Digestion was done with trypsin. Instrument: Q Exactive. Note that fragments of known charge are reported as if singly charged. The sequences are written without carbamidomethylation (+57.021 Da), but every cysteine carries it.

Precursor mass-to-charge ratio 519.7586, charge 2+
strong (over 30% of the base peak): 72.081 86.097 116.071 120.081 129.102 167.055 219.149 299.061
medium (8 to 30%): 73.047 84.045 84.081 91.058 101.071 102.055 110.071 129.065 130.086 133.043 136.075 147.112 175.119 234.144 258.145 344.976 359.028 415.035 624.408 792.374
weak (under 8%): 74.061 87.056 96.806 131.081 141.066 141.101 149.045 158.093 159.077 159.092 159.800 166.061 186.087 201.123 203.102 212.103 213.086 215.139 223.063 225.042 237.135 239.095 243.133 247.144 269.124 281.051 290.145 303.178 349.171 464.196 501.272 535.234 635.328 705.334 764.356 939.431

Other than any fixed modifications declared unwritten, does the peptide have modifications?
Nope.

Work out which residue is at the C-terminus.
K, that is, lysine.

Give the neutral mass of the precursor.
That works out to 1037.503 Da: (m/z − 1.00728) × 2.

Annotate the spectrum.
147.112	y1 +K
234.144	y2 +S
349.171	y3 +D
464.196	y4 +D
535.234	y5 +A
705.334	y7 +GL
792.374	y8 +S
939.431	y9 +F
247.144	b2 +VF
129.102	y1-18
130.086	y1-17
219.149	a2
258.145	internal SGL
72.081	immonium V
84.081	immonium K-17
86.097	immonium L/I
120.081	immonium F

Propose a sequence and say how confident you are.
VFSGLADDSK
Chance of being right: 0.99
Other candidates: none found

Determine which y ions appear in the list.
y1, y2, y3, y4, y5, y7, y8 and y9.